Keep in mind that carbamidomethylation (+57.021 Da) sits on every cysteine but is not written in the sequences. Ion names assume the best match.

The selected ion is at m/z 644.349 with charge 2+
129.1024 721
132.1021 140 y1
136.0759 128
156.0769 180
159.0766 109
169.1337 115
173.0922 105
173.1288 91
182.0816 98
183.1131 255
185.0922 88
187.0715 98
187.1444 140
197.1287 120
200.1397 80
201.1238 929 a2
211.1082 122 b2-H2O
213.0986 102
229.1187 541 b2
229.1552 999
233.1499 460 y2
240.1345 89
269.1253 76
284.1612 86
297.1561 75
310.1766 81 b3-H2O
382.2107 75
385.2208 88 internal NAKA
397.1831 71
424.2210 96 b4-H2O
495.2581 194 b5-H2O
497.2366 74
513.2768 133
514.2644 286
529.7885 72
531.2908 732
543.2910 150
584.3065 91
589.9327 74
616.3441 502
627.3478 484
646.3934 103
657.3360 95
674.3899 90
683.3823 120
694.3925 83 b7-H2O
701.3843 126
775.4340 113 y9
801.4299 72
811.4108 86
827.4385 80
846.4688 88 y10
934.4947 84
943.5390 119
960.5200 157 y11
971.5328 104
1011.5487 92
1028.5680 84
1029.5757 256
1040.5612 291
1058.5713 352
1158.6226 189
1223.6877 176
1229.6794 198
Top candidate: EVVNAKAGAGSATL, probability 0.99
Modified residues: none
Molecular formula: C54H94N16O20
Monoisotopic mass: 1286.6830 Da
Share of listed intensity explained: 25%
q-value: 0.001
From protein: Malate dehydrogenase, mitochondrial (mdh-2, O02640)
Taxon: Caenorhabditis elegans

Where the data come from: This one is from Caenorhabditis elegans. The sample: strain: syp-4::ha(ie29); gfp::cosa-1(meIs8); genotype: HA-tagged SYP-4, GFP-tagged COSA-1; material: meiotic nuclei from germline; time: young adult (48 hours after L1); medium: peptone-enriched nematode growth medium with E. coli OP50; treatment: bait: anti-HA antibody (SYP-4::HA); extract: anti-HA immunoprecipitation, in-gel digestion. Protease for the digest: chymotrypsin.